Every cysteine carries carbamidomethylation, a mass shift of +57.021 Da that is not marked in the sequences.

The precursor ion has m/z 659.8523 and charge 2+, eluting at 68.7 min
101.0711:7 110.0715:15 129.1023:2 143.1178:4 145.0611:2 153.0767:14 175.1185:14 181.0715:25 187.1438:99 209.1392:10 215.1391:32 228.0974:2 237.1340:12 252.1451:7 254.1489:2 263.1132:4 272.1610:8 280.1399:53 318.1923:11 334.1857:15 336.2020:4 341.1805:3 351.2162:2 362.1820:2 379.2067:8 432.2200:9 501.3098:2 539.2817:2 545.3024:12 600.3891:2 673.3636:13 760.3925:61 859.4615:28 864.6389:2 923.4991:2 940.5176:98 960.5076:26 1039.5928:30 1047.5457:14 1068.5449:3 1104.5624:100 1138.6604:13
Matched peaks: 175.1185 y1 +R, 432.2200 y3 +QE, 545.3024 y4 +L, 673.3636 y5 +Q, 760.3925 y6 +S, 859.4615 y7 +V, 960.5076 y8 +T, 1047.5457 y9 +S, 1104.5624 y10 +G, 215.1391 b2 +TL, 272.1610 b3 +G, 254.1489 b3-H2O, 341.1805 b4-H2O, 187.1438 a2, 145.0611 internal GS, 101.0711 imm. Q
Candidate peptides:
- TLGSTVSQLQER (99%)
Modifications: none; Error: +0.9 ppm; Bond coverage: 9 of 11; Measured neutral mass: 1317.690 Da; Termini: one end was not made by the enzyme

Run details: Digestion of the proteins employed trypsin. The instrument was Q Exactive Plus.